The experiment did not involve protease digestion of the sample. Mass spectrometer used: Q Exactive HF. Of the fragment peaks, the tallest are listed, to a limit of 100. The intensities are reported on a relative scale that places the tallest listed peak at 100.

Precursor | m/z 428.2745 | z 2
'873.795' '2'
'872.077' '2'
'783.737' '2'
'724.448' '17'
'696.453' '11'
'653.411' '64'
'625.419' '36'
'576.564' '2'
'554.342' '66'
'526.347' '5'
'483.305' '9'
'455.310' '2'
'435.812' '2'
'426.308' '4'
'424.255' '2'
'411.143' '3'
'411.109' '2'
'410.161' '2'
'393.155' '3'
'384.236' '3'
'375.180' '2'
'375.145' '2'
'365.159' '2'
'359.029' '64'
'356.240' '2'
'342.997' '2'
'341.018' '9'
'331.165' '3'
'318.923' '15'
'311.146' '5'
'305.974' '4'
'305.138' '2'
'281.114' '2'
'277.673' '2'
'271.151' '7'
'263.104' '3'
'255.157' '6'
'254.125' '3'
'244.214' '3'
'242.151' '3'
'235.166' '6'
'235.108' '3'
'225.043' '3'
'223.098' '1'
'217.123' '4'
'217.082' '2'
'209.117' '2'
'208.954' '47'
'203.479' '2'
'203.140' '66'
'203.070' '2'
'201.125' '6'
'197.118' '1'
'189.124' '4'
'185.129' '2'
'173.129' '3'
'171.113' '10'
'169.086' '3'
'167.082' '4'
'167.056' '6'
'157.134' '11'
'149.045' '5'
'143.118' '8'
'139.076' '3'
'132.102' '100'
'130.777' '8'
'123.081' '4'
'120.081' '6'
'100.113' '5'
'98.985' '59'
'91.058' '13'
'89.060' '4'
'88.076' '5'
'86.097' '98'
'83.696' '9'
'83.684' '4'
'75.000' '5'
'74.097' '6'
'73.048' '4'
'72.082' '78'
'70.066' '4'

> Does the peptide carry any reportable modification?
No, there is none to report.

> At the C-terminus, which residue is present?
That is leucine or isoleucine (L/I).

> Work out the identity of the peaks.
132.10 is y1+; 86.10 is imm(L/I); 72.08 is imm(V); 203.14 is y2+; 554.34 is b5+; 653.41 is b6+; 625.42 is a6+; 724.45 is b7+; 696.45 is a7+; 171.11 is int. VA; 483.31 is b4+; 143.12 is int. VA-CO; 271.15 is b2+; 526.35 is a5+; 254.13 is b2-NH3+; 384.24 is b3+; 242.15 is int. AVA; 455.31 is a4+; 356.24 is a3+; 277.67 is b5++; 185.13 is y2-H2O+

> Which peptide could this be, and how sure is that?
NRLVAVAL - secure

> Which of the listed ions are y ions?
y1 and y2.